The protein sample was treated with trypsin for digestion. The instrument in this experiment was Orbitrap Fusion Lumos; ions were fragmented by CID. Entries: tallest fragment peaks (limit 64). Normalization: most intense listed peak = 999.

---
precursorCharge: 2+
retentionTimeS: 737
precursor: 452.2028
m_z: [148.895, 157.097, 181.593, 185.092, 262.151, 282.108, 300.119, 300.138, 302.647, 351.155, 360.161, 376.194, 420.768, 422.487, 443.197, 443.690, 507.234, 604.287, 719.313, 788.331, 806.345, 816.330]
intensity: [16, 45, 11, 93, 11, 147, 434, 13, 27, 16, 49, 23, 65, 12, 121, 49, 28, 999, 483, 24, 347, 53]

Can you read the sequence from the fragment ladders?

Neutral precursor mass: 902.391 Da, from m/z 452.2028 at charge 2+.

Start at 19.018 (water plus a proton) and follow the y series from the C-terminus:
y2 262.151: +243.133 = maybe D + K, or R + S; order not shown
y3 376.194: +114.043 = N
y4 507.234: +131.040 = M
y5 604.287: +97.053 = P
y6 719.313: +115.026 = D
y7 806.345: +87.032 = S
Whole peptide (MH+) minus the last y ion: 97.05 = P

In the b series, reading runs from the N-terminus and begins at a proton (1.007):
b2 185.092: +184.085 = maybe P + S; order not shown
b3 300.119: +115.027 = D

Together the steps give PSDPMN<gap 243.133>, with each open stretch written as its mass.

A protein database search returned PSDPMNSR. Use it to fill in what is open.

The gap of 243.133 is SR, calculated 243.133.
Peptide mass: 902.392 Da (calculated).

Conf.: 0.99
Fragment matches: 157.097 a2, 185.092 b2, 262.151 y2, 282.108 b3-H2O, 300.119 b3, 302.647 y5++, 351.155 y6-H2O++, 360.161 y6++, 376.194 y3, 443.197 prec-H2O++, 443.690 prec-NH3++, 507.234 y4, 604.287 y5, 719.313 y6, 788.331 y7-H2O, 806.345 y7